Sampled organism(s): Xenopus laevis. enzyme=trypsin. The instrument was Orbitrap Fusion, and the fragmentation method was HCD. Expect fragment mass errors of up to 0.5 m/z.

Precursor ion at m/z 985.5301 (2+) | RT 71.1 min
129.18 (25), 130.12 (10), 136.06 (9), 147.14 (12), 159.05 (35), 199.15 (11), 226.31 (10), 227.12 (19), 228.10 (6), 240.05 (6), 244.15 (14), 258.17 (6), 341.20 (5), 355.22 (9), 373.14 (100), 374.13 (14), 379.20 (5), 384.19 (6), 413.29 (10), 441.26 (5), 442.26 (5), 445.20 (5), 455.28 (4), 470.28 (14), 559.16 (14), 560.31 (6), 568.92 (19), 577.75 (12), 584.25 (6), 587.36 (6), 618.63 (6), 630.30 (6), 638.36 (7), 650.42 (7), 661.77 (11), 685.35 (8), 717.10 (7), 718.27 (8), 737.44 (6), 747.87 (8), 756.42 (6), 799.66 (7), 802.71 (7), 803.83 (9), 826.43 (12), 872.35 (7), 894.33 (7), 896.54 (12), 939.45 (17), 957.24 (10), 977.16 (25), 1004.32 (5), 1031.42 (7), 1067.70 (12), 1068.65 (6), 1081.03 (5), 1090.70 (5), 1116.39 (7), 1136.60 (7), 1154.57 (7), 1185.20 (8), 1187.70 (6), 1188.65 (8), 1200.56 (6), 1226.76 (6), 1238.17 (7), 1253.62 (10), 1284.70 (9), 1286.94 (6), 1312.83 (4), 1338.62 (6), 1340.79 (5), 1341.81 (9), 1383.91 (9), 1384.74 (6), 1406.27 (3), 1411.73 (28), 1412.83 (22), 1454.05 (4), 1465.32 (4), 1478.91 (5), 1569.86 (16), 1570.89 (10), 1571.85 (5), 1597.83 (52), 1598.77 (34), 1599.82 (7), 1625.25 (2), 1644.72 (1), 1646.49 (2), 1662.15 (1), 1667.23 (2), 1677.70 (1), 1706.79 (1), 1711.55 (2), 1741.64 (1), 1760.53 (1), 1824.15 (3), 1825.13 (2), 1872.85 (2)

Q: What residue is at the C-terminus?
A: K (lysine).

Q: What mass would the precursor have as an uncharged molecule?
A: By the relation M = (m/z − 1.00728) × 2, M is 1969.046 Da.

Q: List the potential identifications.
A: RLAEWVAIQSVSAWPEK (prob. 99%)

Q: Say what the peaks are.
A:
y3: 373.14
b14: 1597.83
Imm-W: 159.05
b14 isotope: 1598.77
b13: 1411.73
a1: 129.18
b13 isotope: 1412.83
b10-H2O 2+: 568.92
b8: 939.45
a14: 1569.86
b4: 470.28
y3 isotope: 374.13
y4: 559.16
b9: 1067.70
y1: 147.14
b7: 826.43
b10 2+: 577.75
b11: 1253.62
y3-H2O: 355.22
b10: 1154.57
b5-H2O: 638.36
y9: 1031.42
b10-H2O: 1136.60
b6-H2O: 737.44
b9 isotope: 1068.65
y5: 630.30
y2-H2O: 258.17
y4 isotope: 560.31
b3: 341.20
a4: 442.26
b12: 1340.79

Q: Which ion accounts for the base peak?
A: m/z 373.14 represents y3, namely the last 3 residues (PEK), charge 1+.

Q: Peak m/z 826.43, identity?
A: The ion b7 gives the peak at m/z 826.43; it corresponds to the first 7 residues (RLAEWVA), charge 1+.

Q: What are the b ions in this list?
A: b3, b4, b7, b8, b9, b10, b11, b12, b13 and b14.

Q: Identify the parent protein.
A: Cytosolic non-specific dipeptidase (cndp2.L, Q6DJK5), residues 21 to 37 (other genes whose proteins hold it: 1).